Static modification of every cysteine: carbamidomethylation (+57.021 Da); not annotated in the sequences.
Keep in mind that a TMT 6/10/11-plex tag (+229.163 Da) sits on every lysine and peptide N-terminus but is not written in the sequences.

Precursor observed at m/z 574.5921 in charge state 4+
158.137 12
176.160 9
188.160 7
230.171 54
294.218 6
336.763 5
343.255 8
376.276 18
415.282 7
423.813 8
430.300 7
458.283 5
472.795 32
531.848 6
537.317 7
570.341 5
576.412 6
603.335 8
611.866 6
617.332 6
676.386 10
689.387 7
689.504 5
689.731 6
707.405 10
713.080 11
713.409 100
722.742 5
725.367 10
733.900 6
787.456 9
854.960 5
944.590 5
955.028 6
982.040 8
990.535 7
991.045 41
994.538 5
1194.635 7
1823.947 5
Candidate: KLEDECSELKK
Assignment confidence: confident, 99%
PTMs: only the fixed ones; Chemical formula: C89[13C]16H179N19[15N]4O30S; Mass error: +2.9 ppm; Intensity explained: 38%; Bond coverage: 7 of 10; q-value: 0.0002; Neutral mass: 2294.339 Da; Order not shown by the fragments: L2-E3, S7-E8, L9-K10
Peak labels: 230.171: intact tag, 472.795: b4^2, 376.276: y1, 676.386: y7^2, 725.367: b8^2, 423.813: y3^2, 415.282: b3^2, 537.317: b5^2, 733.900: y8^2, 611.866: y6^2, 294.218: b1^2, 617.332: b6^2, 531.848: y5^2, 944.590: b4, 854.960: y10^2

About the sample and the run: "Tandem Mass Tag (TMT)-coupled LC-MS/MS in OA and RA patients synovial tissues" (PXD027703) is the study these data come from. Biological source: Homo sapiens. The sample: run type: fraction series; material: synovial tissue; mixed groups: rheumatoid arthritis pools and osteoarthritis pools; extract: high pH reversed-phase peptide fraction. Peptides were produced with trypsin as the protease. Spectra were recorded on Q Exactive using HCD fragmentation.